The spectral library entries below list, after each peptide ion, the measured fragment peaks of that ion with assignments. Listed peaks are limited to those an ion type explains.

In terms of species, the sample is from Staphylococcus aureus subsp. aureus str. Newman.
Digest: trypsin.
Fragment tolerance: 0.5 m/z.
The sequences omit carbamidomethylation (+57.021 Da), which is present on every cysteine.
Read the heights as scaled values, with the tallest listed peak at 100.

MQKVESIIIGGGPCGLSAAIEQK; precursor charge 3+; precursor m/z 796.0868
386.28=24 = y3-H2O;
404.37=24 = y3;
465.46=15 = b8(2+);
517.42=17 = y4;
587.50=86 = y11(2+);
615.76=39 = y12(2+);
659.59=41 = y6;
672.96=100 = y14(2+);
729.72=48 = y15(2+);
746.40=59 = y7;
786.21=56 = y16(2+);
816.54=36 = b7;
877.21=33 = y18-H2O(2+);
929.55=52 = b8;
1042.58=49 = b9;
1043.74=40 = b9 iso1;
1120.89=30 = b22(2+);
1173.79=24 = y11;
1174.78=16 = y11 iso1;
1344.86=26 = y14;
1345.75=26 = y14 iso1
Chance of being right: 0.99

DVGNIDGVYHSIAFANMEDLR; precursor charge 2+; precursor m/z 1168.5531
663.42=8 = y5;
702.42=9 = y12(2+);
753.40=11 = b8-NH3;
777.43=25 = y6;
848.47=60 = y7;
849.48=12 = y7 iso1;
861.94=34 = y15(2+);
933.63=13 = b9;
995.59=68 = y8;
996.61=29 = y8 iso1;
1061.84=68 = y19(2+);
1066.66=100 = y9;
1067.67=31 = y9 iso1;
1070.55=32 = b10;
1111.27=89 = y20(2+);
1139.65=17 = b11-H2O;
1179.68=28 = y10;
1180.64=12 = y10 iso1;
1252.75=18 = b12-H2O;
1266.70=88 = y11;
1267.75=37 = y11 iso1;
1270.74=26 = b12;
1271.60=11 = b12 iso1;
1324.82=12 = b13-NH3;
1341.78=49 = b13;
1342.83=17 = b13 iso1;
1403.77=73 = y12;
1404.75=29 = y12 iso1;
1488.89=20 = b14;
1489.92=8 = b14 iso1;
1549.91=12 = y13-NH3;
1566.95=84 = y13;
1567.99=44 = y13 iso1;
1723.01=32 = y15;
1723.98=38 = y15 iso1;
1805.01=12 = b17
Chance of being right: 0.99

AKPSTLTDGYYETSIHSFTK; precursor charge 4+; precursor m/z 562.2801
200.21=6 = b2;
299.83=8 = b6(2+);
310.36=8 = y5(2+);
350.26=4 = b7(2+);
384.52=5 = b4;
404.96=23 = y10(3+);
461.00=48 = y8(2+);
525.30=21 = y9(2+);
550.32=70 = y14(3+);
598.49=19 = b6;
607.03=100 = y10(2+);
619.41=15 = y5;
683.13=77 = y18(3+);
688.68=26 = y11(2+);
717.08=54 = y12(2+);
774.64=83 = y13(2+);
816.16=29 = y14-H2O(2+);
825.27=60 = y14(2+);
920.68=11 = y8
Chance of being right: 0.99